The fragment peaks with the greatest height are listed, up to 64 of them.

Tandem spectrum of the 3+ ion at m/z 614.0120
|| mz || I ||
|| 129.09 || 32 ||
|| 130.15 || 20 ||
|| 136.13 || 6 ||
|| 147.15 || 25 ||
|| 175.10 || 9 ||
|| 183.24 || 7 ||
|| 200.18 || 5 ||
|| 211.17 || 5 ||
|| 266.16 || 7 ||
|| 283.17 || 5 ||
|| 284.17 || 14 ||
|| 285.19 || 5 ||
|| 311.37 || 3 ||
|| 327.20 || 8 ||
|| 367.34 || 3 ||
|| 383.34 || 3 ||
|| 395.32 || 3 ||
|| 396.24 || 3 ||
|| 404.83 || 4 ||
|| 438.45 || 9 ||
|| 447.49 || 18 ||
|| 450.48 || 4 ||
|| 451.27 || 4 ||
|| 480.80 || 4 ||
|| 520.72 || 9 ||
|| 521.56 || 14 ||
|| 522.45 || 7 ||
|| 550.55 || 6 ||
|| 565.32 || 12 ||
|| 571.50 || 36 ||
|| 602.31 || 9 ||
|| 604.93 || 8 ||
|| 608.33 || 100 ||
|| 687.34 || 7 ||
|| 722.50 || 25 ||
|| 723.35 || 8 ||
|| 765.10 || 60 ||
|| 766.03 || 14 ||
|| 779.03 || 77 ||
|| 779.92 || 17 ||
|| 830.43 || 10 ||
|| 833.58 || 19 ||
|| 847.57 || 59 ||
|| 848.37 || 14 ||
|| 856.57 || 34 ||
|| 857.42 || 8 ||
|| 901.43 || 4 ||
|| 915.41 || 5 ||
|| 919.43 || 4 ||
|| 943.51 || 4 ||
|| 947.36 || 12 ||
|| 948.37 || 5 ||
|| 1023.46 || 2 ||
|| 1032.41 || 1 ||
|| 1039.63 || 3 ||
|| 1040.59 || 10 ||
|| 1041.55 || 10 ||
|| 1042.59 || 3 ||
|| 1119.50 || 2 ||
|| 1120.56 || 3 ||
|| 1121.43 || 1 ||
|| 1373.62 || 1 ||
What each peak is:
147.15  y1 +K
284.17  y2 +H
447.49  y8++
856.57  y15++
571.50  y15+++
129.09  b2 +AG
947.36  b9
722.50  b14++
847.57  b16++ +IH
266.16  y2-H2O
565.32  b16+++ or y15-H2O+++
608.33  parent-H2O+++
948.37  b9 13C
Candidates: {"AGRGFSLEELRVAGIHK": 0.90}
Chemical formula: C81H134N26O23 | Monoisotopic mass: 1839.0115 Da | Source protein: Large ribosomal subunit protein eL13 (Rpl13, P47963) | Order not fixed by the main ion series: A1-G2, R3-E9, L10-G14

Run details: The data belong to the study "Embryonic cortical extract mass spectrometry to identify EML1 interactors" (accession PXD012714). The sample material stems from Mus musculus. Recorded for this sample: strain: Swiss; material: embryonic cerebral cortex lysate; time: embryonic day 13.5; extract: Strep-Tactin pull-down, on-bead tryptic digest. The proteins had been digested by trypsin. Fragmentation: HCD; instrument: Orbitrap Fusion. Expect fragment mass errors of up to 0.5 m/z.